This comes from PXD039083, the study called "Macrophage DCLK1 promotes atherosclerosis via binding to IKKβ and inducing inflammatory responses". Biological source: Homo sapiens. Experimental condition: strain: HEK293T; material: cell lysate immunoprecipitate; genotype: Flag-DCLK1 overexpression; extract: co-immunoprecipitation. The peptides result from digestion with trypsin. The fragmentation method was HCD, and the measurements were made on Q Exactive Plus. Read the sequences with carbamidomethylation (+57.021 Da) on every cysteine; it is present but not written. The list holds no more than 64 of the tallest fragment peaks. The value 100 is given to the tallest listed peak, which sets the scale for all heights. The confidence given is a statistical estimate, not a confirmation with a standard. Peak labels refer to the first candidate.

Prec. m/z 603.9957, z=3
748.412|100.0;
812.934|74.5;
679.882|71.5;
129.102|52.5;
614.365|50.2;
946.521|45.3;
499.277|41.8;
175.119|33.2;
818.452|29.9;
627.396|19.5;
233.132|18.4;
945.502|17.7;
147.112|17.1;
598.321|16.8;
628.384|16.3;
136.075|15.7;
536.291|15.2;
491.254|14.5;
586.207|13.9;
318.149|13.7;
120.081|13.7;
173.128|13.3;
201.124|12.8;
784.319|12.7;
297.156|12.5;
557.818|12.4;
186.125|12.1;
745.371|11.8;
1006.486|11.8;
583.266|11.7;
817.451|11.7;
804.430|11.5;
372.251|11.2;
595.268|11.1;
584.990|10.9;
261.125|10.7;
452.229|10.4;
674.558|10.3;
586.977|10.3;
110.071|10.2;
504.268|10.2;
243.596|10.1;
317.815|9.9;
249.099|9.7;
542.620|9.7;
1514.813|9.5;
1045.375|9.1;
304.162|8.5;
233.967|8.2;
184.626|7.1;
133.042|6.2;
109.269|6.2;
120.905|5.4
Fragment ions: y1 175.119, y6(2+) 372.251, y9(2+) 557.818, y10(2+) 614.365, y11(2+) 679.882, y12(2+) 748.412, y12(3+) 499.277, y13(2+) 812.934, y14(3+) 584.990, b2 186.125, b4 452.229, b5 583.266, y5-17 627.396, y13-17(2+) 804.430, b3-18 297.156, parent-17(3+) 598.321, int. SI-28 173.128, int. SI 201.124, imm(H) 110.071
Peptide matches:
1. GKEHMIQNEVSILRR 99%
Mods: none
Molecular formula: C76H132N26O23S
Precursor error: -1.5 ppm
Intensity explained: 53%
Bond coverage: 8 of 14
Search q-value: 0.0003
Protein: Serine/threonine-protein kinase DCLK1 (DCLK1, O15075)
Protein positions: 428-442
Species: Homo sapiens
Measured neutral mass: 1808.965 Da
Order taken from the database: Q7-E9, V10-R14